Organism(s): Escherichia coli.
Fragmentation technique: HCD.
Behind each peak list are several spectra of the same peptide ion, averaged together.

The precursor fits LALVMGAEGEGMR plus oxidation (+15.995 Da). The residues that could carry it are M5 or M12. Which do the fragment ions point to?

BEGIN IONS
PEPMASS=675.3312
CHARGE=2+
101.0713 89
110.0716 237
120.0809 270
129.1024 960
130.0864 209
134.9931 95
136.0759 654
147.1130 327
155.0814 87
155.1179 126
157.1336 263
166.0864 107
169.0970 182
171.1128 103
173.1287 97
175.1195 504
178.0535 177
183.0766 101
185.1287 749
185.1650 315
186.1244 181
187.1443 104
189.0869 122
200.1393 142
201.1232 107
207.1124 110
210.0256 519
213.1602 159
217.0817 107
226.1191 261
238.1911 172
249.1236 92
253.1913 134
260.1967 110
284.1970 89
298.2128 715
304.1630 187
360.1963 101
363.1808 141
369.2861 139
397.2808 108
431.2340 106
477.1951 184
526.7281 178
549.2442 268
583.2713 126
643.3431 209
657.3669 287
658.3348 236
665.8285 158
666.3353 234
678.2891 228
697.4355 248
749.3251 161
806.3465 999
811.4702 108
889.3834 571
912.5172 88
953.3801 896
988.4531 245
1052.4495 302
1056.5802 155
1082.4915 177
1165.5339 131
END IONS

Judged by y5 at 549.2442, y6 at 678.2891 and y8 at 806.3465, the fit is to M5 and not to M12. It sits on M5: LALVM(+15.99)GAEGEGMR.

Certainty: 99%
Identified fragments:
  175.12 y1
  363.18 y3
  549.24 y5
  678.29 y6
  749.33 y7
  806.35 y8
  953.38 y9
  477.20 y9++
  1052.45 y10
  526.73 y10++
  1165.53 y11
  583.27 y11++
  185.13 b2
  298.21 b3
  397.28 b4
  889.38 y9-CH4SO
  988.45 y10-CH4SO
  157.13 a2
  369.29 a4
  284.20 internal ALV
  360.20 internal LVM(+15.99)
  431.23 internal ALVM(+15.99)